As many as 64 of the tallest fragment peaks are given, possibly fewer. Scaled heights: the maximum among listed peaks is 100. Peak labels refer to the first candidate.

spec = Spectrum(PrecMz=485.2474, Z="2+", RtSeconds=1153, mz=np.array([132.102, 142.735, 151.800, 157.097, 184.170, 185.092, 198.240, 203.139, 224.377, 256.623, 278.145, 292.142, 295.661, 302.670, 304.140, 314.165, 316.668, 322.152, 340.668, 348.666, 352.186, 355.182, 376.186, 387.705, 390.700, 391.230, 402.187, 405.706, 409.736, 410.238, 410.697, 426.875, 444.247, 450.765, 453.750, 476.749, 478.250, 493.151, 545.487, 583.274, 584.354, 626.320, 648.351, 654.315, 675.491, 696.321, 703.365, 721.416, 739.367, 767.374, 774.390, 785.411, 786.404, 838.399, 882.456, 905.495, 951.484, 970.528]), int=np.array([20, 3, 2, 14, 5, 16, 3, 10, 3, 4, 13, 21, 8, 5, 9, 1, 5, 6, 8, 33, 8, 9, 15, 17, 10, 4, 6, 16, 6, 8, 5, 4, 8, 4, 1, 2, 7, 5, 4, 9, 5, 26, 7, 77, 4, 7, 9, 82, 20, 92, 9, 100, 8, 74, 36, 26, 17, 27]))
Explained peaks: y1+ (132.102) | y2+ (203.139) | y6+ (648.351) | y7+ (785.411) | y8+ (882.456) | b2+ (185.092) | b3+ (322.152) | b4+ (478.250) | b6+ (696.321) | b6++ (348.666) | b7+ (767.374) | b8+ (838.399) | y6-CH4SO+ (584.354) | y7-CH4SO+ (721.416) | b3-H2O+ (304.140) | b7-CH4SO+ (703.365) | b8-H2O++ (410.697) | a2+ (157.097) | a7+ (739.367)
Best candidate: SPHRAM[+15.9949]AAL
ID confidence: 90%
PTMs: oxidation on M6
Molecular formula: C40H68N14O12S
Error: -6.1 ppm
Bonds covered: 7 of 8
Protein match: Huntingtin (HTT, P42858)
Protein positions: 2911-2919
Species: Homo sapiens
Observed mass: 968.480 Da
Stretches of unproven order: A5-M6

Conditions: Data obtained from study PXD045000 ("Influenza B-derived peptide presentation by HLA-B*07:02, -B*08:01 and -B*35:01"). Derived from Homo sapiens. Sample conditions: strain: C1R.B*07:02; material: B-lymphoblastoid cells; genotype: transfected with HLA-B*07:02; treatment: uninfected; extract: HLA class I peptides immunopurified with W6/32 antibody; fraction: pool 3. The analysis was done without digesting the sample with a protease. The instrument in this experiment was Q Exactive.